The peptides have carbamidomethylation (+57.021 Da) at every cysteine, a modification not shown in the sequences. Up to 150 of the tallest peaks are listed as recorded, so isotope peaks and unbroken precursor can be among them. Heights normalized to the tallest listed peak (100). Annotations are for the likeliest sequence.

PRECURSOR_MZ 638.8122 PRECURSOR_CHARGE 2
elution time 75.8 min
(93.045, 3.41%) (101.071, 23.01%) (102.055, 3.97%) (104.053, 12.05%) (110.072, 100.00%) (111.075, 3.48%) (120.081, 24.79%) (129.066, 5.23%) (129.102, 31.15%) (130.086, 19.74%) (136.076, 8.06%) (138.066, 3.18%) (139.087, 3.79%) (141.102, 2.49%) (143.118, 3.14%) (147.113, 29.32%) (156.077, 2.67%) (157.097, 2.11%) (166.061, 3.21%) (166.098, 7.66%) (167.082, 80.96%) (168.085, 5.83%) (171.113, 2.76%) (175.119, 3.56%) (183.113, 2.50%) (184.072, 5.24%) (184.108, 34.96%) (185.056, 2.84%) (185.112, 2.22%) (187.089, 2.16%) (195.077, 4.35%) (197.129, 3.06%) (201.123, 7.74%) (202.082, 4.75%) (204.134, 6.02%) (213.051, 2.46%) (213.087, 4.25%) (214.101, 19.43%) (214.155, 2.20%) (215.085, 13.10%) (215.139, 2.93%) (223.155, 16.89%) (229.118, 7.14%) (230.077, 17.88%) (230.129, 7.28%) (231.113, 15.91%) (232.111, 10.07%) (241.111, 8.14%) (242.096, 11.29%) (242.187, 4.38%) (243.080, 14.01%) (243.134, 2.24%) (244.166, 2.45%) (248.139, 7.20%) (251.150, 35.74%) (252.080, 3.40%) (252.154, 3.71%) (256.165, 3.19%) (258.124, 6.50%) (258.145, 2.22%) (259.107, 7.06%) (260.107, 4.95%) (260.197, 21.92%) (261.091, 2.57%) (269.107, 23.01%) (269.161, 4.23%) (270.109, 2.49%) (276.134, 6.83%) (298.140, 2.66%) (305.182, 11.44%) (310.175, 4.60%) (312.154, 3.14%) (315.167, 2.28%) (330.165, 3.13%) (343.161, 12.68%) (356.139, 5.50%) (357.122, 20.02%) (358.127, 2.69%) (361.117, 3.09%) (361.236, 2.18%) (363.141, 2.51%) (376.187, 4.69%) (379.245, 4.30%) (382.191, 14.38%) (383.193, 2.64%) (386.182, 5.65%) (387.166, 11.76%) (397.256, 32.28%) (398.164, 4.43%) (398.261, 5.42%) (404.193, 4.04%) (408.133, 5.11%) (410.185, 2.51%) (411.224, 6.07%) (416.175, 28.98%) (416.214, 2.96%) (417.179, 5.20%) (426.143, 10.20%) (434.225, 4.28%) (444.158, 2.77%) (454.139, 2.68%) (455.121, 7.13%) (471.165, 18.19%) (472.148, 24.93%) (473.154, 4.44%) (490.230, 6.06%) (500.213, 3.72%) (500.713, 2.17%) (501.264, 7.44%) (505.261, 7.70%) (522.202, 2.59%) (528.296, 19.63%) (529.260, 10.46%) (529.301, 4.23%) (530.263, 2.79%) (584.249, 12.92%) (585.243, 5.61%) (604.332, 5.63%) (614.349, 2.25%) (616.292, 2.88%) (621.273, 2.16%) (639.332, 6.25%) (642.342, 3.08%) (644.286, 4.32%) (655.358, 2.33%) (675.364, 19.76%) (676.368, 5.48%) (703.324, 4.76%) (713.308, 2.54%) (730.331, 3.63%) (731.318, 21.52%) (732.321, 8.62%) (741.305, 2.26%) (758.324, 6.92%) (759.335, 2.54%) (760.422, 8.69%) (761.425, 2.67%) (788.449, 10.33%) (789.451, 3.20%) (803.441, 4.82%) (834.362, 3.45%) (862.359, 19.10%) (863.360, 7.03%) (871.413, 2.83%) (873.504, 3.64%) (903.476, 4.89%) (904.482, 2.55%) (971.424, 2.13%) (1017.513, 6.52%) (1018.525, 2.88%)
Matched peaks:
- y1, 147.11
- y2, 260.20
- y3, 397.26
- y4, 528.30
- y5, 675.36
- y6, 788.45
- y7, 903.48
- y8, 1017.51
- b2, 260.11
- y1-H2O, 129.10
- y1-NH3, 130.09
- y2-H2O, 242.19
- y3-H2O, 379.25
- b2-H2O, 242.10
- b2-NH3, 243.08
- b3-H2O, 356.14
- b3-NH3, 357.12
- b4-H2O, 471.17
- b4-NH3, 472.15
- b5-H2O, 584.25
- b6-H2O, 731.32
- b7-H2O, 862.36
- b8-H2O 2+, 500.21
- a1, 101.07
- a2, 232.11
- internal DL-CO, 201.12
- internal ND-CO, 202.08
- internal HL-CO, 223.16
- internal DL, 229.12
- internal ND, 230.08
- internal MH-CO, 241.11
- internal HL, 251.15
- internal MH, 269.11
- internal NDL, 343.16
- internal MND, 361.12
- internal DLF, 376.19
- internal MHL, 382.19
- internal FMH, 416.18
- internal NDLF, 490.23
- internal LFMH, 529.26
- imm(M), 104.05
- imm(H), 110.07
- imm(F), 120.08
- imm(H) iso1, 111.08
- internal HL iso1, 252.15
- internal MH iso1, 270.11
- b3-NH3 iso1, 358.13
- internal MHL iso1, 383.19
- y3 iso1, 398.26
- internal FMH iso1, 417.18
- b4-NH3 iso1, 473.15
- b8-H2O 2+ iso1, 500.71
- y4 iso1, 529.30
- internal LFMH iso1, 530.26
- y5 iso1, 676.37
- b6-H2O iso1, 732.32
- y6 iso1, 789.45
- b7-H2O iso1, 863.36
- y7 iso1, 904.48
Ranked matches:
* QMNDLFMHLK - confident, 99%
PTMs: none; Formula: C56H89N15O15S2; Monoisotopic mass: 1275.6104 Da; Error: -0.4 ppm; Share of listed intensity explained: 60%; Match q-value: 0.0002; Measured neutral mass: 1275.610 Da; Order not fixed by the main ion series: Q1-M2
Likely co-fragmented peptide: QFQIGVVAETGK, 2+, precursor 638.85. Ions: y2 204.13, b2 276.13, y3 305.18, b3 404.19, y4 434.23, y5 505.26, y6 604.33, y8 760.42, y9 873.50

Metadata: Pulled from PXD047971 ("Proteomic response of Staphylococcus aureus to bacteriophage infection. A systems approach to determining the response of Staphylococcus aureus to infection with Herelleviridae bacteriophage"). This sample is of Staphylococcus aureus origin. Sample details: strain: SA191REV (sequence type 239); material: cells; medium: LB. Proteolysis was carried out with trypsin. Measurements were performed with Q Exactive HF as the instrument.